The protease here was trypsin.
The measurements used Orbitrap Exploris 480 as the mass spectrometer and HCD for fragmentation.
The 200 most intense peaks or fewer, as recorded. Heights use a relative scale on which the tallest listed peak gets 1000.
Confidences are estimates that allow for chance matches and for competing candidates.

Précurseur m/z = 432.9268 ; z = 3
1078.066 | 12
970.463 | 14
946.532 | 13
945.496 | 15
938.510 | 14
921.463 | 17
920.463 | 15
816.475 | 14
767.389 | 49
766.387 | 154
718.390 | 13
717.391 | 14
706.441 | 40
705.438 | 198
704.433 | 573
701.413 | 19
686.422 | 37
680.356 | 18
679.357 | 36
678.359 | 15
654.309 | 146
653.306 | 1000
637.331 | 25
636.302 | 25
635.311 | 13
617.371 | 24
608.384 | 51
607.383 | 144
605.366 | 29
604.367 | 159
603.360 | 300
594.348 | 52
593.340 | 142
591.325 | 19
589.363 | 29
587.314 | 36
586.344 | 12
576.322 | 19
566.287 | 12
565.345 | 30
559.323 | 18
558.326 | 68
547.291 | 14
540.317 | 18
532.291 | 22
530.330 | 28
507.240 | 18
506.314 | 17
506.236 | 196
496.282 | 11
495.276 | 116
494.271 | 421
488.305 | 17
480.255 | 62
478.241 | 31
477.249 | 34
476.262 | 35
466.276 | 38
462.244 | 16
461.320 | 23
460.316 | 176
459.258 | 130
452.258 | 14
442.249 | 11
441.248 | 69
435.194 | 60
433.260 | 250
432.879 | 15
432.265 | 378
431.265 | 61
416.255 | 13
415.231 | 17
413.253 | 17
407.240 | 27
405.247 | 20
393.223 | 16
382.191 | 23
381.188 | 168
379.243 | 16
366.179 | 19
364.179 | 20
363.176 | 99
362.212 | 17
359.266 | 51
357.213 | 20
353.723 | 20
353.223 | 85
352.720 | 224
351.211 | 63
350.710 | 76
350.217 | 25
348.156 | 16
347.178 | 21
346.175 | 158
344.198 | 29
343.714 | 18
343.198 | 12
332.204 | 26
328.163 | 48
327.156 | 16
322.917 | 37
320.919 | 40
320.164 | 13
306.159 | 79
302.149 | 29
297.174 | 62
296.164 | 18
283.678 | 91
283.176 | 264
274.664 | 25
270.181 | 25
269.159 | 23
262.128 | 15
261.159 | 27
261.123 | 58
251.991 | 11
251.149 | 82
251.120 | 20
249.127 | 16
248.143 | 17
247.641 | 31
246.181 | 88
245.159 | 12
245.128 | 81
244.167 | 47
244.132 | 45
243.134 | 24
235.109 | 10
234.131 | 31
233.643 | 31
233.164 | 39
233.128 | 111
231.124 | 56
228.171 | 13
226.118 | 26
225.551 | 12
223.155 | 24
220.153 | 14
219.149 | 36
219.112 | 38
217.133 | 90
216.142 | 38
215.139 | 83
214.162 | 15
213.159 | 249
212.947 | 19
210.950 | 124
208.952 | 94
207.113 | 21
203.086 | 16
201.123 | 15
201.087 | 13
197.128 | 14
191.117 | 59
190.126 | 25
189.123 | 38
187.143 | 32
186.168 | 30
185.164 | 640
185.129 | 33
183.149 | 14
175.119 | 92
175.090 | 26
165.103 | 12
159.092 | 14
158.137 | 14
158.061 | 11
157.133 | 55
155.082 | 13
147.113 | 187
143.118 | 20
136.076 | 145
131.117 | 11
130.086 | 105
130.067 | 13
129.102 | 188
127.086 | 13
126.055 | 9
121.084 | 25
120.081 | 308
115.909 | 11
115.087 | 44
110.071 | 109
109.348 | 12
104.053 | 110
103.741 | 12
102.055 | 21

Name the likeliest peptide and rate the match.
DKHLVPFTIVK
Est. probability: 99%

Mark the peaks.
imm(H) 110.071; imm(F) 120.081; imm(F) iso1 121.084; y1-H2O 129.102; y1-NH3 130.086; y1 147.113; b2-H2O 226.118; y2-H2O 228.171; b2 244.132; y2 246.181; b4++ 247.641; b4++ iso1 248.143; b5++ 297.174; internal PFT-H2O 328.163; y6-H2O++ 343.714; internal VPF 344.198; internal PFT 346.175; internal PFT iso1 347.178; internal HLV 350.217; y6++ 352.720; y6++ iso1 353.223; y6++ iso2 353.723; y3 359.266; b3-H2O 363.176; b3-H2O iso1 364.179; internal KHL 379.243; b3 381.188; b3 iso1 382.191; internal PFTI 459.258; y4 460.316; y4 iso1 461.320; a4 466.276; b4-H2O 476.262; b4-NH3 477.249; b4 494.271; b4 iso1 495.276; b4 iso2 496.282; internal PFTIV 558.326; a5 565.345; b5-NH3 576.322; y5-H2O 589.363; b5 593.340; b5 iso1 594.348; y5 607.383; y5 iso1 608.384; y6-H2O 686.422; y6 704.433; y6 iso1 705.438; y6 iso2 706.441; b8 938.510

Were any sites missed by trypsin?
The chain stayed uncut after K2, which makes 1.